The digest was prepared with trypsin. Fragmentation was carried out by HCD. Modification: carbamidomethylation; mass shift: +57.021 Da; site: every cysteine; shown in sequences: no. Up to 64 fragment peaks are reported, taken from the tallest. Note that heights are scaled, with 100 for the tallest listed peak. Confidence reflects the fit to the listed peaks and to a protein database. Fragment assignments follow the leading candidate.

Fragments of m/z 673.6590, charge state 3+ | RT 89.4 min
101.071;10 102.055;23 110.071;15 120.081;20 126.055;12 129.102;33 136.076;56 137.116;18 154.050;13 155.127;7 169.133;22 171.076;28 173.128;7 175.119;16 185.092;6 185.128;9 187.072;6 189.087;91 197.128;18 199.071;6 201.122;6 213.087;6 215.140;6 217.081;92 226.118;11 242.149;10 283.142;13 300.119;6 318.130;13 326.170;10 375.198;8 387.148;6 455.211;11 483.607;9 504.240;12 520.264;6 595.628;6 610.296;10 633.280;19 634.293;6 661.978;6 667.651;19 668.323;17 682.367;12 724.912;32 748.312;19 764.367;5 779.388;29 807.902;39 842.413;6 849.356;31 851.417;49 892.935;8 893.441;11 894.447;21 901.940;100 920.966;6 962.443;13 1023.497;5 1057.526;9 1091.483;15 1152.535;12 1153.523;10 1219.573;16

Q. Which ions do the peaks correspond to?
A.
175.12 y1 +R
375.20 y3 +AE
504.24 y4 +E
633.28 y5 +E
748.31 y6 +D
849.36 y7 +T
962.44 y8 +L
1091.48 y9 +E
1219.57 y10 +K
610.30 y10 2+
779.39 y13 2+ +PQI
807.90 y14 2+ +G
851.42 y15 2+ +S
901.94 y16 2+ +T
217.08 b2 +SE
318.13 b3 +T
1057.53 b10
842.41 y15-H2O 2+
892.94 y16-H2O 2+
199.07 b2-H2O
300.12 b3-H2O
387.15 b4-H2O
189.09 a2
667.65 precursor-H2O 3+
197.13 internal LT-H2O
215.14 internal LT
226.12 internal PQ
242.15 internal QI
283.14 internal GPQ
101.07 Q immonium
102.06 E immonium
893.44 y16-H2O 2+ isotope

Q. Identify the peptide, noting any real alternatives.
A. SETSGPQIKELTDEEAER (high, 99%)

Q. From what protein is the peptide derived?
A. Nuclear migration protein nudC (NUDC, Q9Y266), residues 97 to 114.

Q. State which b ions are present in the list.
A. b2, b3 and b10.

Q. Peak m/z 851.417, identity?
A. Peak m/z 851.417 -> y15 2+: the last 15 residues (SGPQIKELTDEEAER), charge 2+.

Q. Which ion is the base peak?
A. m/z 901.940, ion y16 2+, the last 16 residues (TSGPQIKELTDEEAER), charge 2+.